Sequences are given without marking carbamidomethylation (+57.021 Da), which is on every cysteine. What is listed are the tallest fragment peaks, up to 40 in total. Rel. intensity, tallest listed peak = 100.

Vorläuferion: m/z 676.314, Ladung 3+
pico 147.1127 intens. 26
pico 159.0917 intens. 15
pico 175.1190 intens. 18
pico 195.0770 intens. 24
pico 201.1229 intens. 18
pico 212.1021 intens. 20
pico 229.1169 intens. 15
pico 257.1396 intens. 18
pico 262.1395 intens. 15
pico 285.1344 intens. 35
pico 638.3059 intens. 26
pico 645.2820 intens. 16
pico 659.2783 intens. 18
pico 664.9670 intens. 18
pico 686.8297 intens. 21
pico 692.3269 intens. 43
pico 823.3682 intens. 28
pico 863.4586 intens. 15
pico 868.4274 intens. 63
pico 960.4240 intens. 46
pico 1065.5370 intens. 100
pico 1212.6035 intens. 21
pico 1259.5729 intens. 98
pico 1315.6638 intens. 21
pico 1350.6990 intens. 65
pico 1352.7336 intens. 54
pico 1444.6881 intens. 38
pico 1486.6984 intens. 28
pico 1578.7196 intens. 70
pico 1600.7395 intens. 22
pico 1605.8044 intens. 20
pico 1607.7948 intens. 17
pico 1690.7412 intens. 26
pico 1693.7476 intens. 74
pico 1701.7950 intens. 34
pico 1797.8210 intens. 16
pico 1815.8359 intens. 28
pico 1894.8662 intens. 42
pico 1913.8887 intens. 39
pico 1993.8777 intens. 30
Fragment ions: 147.1127 y1 +K, 262.1395 y2 +D, 692.3269 y6, 823.3682 y7 +M, 960.4240 y8 +H, 1259.5729 y11 +GLE, 686.8297 y12²⁺ +L, 1486.6984 y13 +N, 1600.7395 y14 +N, 1701.7950 y15 +T, 1815.8359 y16 +N, 212.1021 b2 +NP, 1797.8210 y16-H2O, 1894.8662 y17-H2O, 195.0770 b2-NH3
Putative IDs:
#1 NPNTNNLGLEHMGIEMDK [firm]
Calculated monoisotopic mass: 2025.9248 Da
Bond coverage: 11 of 17
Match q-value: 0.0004
Protein match: Glutathione reductase (NEMVEDRAFT_v1g164144, A7RYC0)
Protein positions: 271-288
Measured neutral mass: 2025.920 Da

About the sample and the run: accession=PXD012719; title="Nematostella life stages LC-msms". Sample from Nematostella vectensis. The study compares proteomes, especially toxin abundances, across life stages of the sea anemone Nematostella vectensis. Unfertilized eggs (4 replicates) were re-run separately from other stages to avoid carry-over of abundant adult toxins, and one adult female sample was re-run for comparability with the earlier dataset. Protease for the digest: trypsin. Acquisition was done on Q Exactive. Multiply charged fragments may be listed at their singly charged m/z, since the data were charge-deconvoluted.